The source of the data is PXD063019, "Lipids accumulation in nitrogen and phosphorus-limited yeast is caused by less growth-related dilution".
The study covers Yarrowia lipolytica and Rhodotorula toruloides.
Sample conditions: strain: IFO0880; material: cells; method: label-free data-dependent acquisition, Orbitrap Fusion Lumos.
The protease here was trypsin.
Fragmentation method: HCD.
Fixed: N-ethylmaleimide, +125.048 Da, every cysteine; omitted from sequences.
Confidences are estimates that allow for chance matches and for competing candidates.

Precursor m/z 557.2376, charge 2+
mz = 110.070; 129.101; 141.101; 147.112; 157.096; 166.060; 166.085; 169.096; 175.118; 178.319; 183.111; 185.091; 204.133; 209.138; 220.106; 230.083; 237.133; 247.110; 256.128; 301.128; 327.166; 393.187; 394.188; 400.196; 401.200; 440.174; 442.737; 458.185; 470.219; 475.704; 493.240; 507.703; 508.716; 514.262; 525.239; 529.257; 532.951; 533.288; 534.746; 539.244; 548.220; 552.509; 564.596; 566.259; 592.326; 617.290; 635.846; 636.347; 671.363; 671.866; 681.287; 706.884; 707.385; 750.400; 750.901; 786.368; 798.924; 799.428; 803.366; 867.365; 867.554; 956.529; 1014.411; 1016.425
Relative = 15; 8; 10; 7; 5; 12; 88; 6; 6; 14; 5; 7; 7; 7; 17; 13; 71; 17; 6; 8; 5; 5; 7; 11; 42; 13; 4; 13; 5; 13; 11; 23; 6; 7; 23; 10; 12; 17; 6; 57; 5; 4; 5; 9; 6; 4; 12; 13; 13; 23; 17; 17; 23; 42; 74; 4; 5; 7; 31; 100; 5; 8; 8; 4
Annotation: 129.101: y1-H2O, 147.112: y1, 183.111: b2-CH4SO, 204.133: y2, 247.110: b2, 475.704: y8-CH4SO++, 507.703: y8++, 525.239: parent-CH4SO++, 548.220: b4, 566.259: y5, 617.290: y6-CH4SO, 681.287: y6, 803.366: y7-CH4SO, 867.365: y7, 1014.411: y8
Peptide call: VM(ox)WDM(ox)NTGK, 99%
Calculated mass: 1112.4631 Da
Precursor mass error: -2.2 ppm
Bonds covered: 6 of 8
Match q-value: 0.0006
Stretches of unproven order: M5-T7